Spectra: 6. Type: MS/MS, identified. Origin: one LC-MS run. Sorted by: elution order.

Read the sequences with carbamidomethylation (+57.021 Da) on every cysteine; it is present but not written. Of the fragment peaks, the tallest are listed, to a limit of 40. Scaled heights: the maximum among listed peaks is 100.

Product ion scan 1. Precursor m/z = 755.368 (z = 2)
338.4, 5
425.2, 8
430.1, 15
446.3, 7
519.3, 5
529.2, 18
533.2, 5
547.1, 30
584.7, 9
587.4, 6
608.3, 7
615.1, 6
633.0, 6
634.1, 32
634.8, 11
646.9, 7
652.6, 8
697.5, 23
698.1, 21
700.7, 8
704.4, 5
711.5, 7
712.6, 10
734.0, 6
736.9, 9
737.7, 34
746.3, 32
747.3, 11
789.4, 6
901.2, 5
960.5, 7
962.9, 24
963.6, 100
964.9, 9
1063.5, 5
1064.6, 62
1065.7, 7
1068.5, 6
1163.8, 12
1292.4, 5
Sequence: GCEVTPDVNISGQK(+6) (99%)
Formula: C55[13C]6H102N18O24S; Backbone bonds with an ion: 7 of 13; Protein match: Fermitin family homolog 2 (Fermt2, Q8CIB5); Neutral mass: 1508.721 Da
Matched peaks: y3+ at 338.4, y4+ at 425.2, b4+ at 446.3, a5+ at 519.3, b5-H2O+ at 529.2, y10++ at 533.2, b5+ at 547.1, y12++ at 646.9, y6+ at 652.6, parent-H2O++ at 746.3, y9+ at 963.6, y10+ at 1064.6, y10+ M+1 at 1065.7, b10-NH3+ at 1068.5, y11+ at 1163.8

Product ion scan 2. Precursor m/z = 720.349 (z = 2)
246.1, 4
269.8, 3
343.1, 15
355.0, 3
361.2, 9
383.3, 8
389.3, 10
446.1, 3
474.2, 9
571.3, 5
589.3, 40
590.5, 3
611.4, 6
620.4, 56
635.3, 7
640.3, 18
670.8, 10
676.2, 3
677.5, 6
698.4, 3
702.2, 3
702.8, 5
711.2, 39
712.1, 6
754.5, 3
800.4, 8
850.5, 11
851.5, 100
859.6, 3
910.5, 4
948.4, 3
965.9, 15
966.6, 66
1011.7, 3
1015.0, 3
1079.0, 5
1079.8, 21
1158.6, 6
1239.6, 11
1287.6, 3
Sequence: VTCIDPNPNFEK(+6) (99%)
Formula: C56[13C]6H96N16O21S; Backbone bonds with an ion: 10 of 11; Neutral mass: 1438.683 Da
Matched peaks: b3-H2O+ at 343.1, b3+ at 361.2, a4+ at 446.1, b4+ at 474.2, b5-H2O+ at 571.3, b5+ at 589.3, y10-H2O++ at 611.4, y10++ at 620.4, y5+ at 640.3, y11++ at 670.8, parent-H2O++ at 711.2, y6+ at 754.5, b7+ at 800.4, y7+ at 851.5, y8-H2O+ at 948.4, y8+ at 966.6, b9+ at 1011.7, y9+ at 1079.8, b10+ at 1158.6, y10+ at 1239.6, b11+ at 1287.6

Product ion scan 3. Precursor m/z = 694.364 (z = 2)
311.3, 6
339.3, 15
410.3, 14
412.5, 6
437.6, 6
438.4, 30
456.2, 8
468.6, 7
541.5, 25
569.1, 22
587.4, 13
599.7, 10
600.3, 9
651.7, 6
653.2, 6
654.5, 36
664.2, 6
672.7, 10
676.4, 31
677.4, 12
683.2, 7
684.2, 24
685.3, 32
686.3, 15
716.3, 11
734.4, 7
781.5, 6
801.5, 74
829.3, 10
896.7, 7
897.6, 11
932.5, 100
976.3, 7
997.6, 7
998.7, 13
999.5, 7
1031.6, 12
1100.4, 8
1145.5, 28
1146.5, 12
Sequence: ELNVMFIETSAK(+6) (99%)
Formula: C55[13C]6H100N14O20S; Backbone bonds with an ion: 8 of 11; Protein match: Ras-related protein Rab-6A (Rab6a, P35279); Neutral mass: 1386.713 Da
Matched peaks: y3+ at 311.3, b3-H2O+ at 339.3, y4+ at 412.5, b4-H2O+ at 438.4, b4+ at 456.2, y5+ at 541.5, b5+ at 587.4, y6+ at 654.5, parent-H2O++ at 685.3, b6+ at 734.4, y7+ at 801.5, y8+ at 932.5, y9+ at 1031.6, y10+ at 1145.5, y10+ M+1 at 1146.5

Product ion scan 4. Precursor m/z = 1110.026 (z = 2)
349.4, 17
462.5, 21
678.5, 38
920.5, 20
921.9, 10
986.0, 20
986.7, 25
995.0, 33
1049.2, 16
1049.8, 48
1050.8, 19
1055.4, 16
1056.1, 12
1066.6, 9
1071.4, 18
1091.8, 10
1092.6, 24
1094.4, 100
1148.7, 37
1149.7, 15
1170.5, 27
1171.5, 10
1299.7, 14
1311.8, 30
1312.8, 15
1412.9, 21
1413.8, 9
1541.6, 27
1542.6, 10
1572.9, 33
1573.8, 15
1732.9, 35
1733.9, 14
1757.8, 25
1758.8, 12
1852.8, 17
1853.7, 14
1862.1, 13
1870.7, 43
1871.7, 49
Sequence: MVQQCCTYVEEITDLPVK(+6) (99%)
Formula: C88[13C]6H153N23O32S3; Backbone bonds with an ion: 11 of 17; Protein match: 26S proteasome non-ATPase regulatory subunit 12 (Psmd12, Q9D8W5); Neutral mass: 2218.037 Da
Matched peaks: y3+ at 349.4, y4+ at 462.5, y6+ at 678.5, y8+ at 920.5, y16-H2O++ at 986.0, y16++ at 995.0, y9+ at 1049.8, y9+ M+1 at 1050.8, b8+ at 1071.4, y10+ at 1148.7, y10+ M+1 at 1149.7, b9+ at 1170.5, b9+ M+1 at 1171.5, b10+ at 1299.7, y11+ at 1311.8, y11+ M+1 at 1312.8, y12+ at 1412.9, y12+ M+1 at 1413.8, b12+ at 1541.6, b12+ M+1 at 1542.6, y13+ at 1572.9, y13+ M+1 at 1573.8, y14+ at 1732.9, y14+ M+1 at 1733.9, b14+ at 1757.8, b14+ M+1 at 1758.8, b15-H2O+ at 1852.8, b15-H2O+ M+1 at 1853.7, b15+ at 1870.7, b15+ M+1 at 1871.7

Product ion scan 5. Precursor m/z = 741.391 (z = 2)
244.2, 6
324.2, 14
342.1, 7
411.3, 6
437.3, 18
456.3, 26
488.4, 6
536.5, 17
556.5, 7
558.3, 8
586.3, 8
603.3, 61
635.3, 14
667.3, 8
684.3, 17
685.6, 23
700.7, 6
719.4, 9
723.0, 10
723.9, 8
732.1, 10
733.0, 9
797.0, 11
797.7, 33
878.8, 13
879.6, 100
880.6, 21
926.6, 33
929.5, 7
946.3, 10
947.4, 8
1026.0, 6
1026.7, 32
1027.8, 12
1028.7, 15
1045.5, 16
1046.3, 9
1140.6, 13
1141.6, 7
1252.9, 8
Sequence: DPENFPFVVLGNK(+6) (99%)
Formula: C63[13C]6H102N16O20; Backbone bonds with an ion: 8 of 12; Protein match: Ras-related protein Rab-7a (Rab7a, P51150); Neutral mass: 1480.767 Da
Matched peaks: y3+ at 324.2, b3+ at 342.1, y4+ at 437.3, b4+ at 456.3, y5+ at 536.5, b5-NH3+ at 586.3, b5+ at 603.3, y6+ at 635.3, y12++ at 684.3, y8+ at 879.6, y8+ M+1 at 880.6, b8-NH3+ at 929.5, b8+ at 946.3, y9+ at 1026.7, y9+ M+1 at 1027.8, b9+ at 1045.5, b9+ M+1 at 1046.3, y10+ or b10-H2O+ at 1140.6

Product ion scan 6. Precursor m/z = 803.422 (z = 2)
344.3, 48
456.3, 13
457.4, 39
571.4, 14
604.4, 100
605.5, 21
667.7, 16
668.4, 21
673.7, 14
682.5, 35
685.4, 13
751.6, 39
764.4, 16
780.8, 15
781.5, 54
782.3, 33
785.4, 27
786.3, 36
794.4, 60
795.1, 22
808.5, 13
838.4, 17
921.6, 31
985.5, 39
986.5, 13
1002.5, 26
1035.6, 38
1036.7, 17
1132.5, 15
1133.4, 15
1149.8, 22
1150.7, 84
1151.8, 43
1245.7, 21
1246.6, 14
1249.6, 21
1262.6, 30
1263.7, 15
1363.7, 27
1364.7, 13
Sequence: IENVDNLGFFIYR(+6) (99%)
Formula: C69[13C]6H110N18O21; Backbone bonds with an ion: 10 of 12; Protein match: Integral membrane protein 2B (Itm2b, O89051); Neutral mass: 1604.829 Da
Matched peaks: y2+ at 344.3, b4+ at 456.3, y3+ at 457.4, b5+ at 571.4, y4+ at 604.4, y4+ M+1 at 605.5, b6-NH3+ at 668.4, y11++ at 682.5, b6+ at 685.4, y5+ at 751.6, b7-NH3+ at 781.5, b7-NH3+ M+1 at 782.3, parent-H2O++ at 794.4, y6+ at 808.5, b8-NH3+ at 838.4, y7+ at 921.6, b9-NH3+ at 985.5, b9-NH3+ M+1 at 986.5, b9+ at 1002.5, y8+ at 1035.6, y8+ M+1 at 1036.7, b10+ at 1149.8, y9+ at 1150.7, y9+ M+1 at 1151.8, b11-NH3+ at 1245.7, b11-NH3+ M+1 at 1246.6, y10+ at 1249.6, b11+ at 1262.6, b11+ M+1 at 1263.7, y11+ at 1363.7, y11+ M+1 at 1364.7

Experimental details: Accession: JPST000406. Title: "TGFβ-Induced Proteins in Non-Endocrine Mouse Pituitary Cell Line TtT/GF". The material is from Mus musculus. The study asks which proteins are induced by TGFβ in the mouse pituitary cell line TtT/GF, which has folliculostellate and pericyte-like properties. SILAC was used: vehicle-treated cells in light medium were mixed with heavy-labelled cells treated with TGFβ or with the TGFβ receptor I inhibitor SB431542, in three experiments, with fractionated samples measured twice. Conditions of this sample: strain: TtT/GF; material: cultured cells; silac mix: vehicle (light) and SB431542 TGFβ receptor I inhibitor (heavy); fraction: fraction 4. enzyme=trypsin. For these measurements the instrument was LTQ Orbitrap. Fragment masses are of low resolution, good to about 0.5 m/z.